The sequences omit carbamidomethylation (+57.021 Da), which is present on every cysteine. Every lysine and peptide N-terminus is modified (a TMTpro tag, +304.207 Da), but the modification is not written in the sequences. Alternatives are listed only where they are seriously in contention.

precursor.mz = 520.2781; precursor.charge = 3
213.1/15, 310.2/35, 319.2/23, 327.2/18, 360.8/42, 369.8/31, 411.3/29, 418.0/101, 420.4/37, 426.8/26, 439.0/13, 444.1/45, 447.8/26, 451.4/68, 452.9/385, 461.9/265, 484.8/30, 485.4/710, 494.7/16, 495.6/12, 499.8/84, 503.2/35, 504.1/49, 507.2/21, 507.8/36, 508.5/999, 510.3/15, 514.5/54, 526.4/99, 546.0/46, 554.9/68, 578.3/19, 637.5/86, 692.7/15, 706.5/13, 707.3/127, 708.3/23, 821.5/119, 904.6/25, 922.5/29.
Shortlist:
1) DTGENTEGK, very high
Modified residues: only the fixed ones
Molecular formula: C52[13C]14H109N13[15N]4O25
Calculated monoisotopic mass: 1557.8132 Da
Matched intensity: 69%
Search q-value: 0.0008
Assigned peaks: y3²⁺ (319.2), y4-H2O²⁺ (360.8), y4²⁺ (369.8), b5²⁺ (411.3), y5-H2O²⁺ (418.0), b1 (420.4), y5²⁺ (426.8), y1 (451.4), b6-H2O²⁺ (452.9), b6²⁺ (461.9), y2 (508.5), precursor-H2O³⁺ (514.5), b7²⁺ (526.4), b8-H2O²⁺ (546.0), b8²⁺ (554.9), y3 (637.5), b4 (707.3), b4+i (708.3), b5 (821.5), b6-H2O (904.6), b6 (922.5)

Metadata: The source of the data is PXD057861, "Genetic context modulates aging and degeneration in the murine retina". The sample material stems from Mus musculus. Experimental condition: material: retina; mixed conditions: nine mouse strains at 4, 12 and 18 months, both sexes, plus pooled carrier channel. Peptides were generated by digestion with trypsin. Setup: Orbitrap Eclipse, CID. Fragment masses are of low resolution, good to about 0.5 m/z.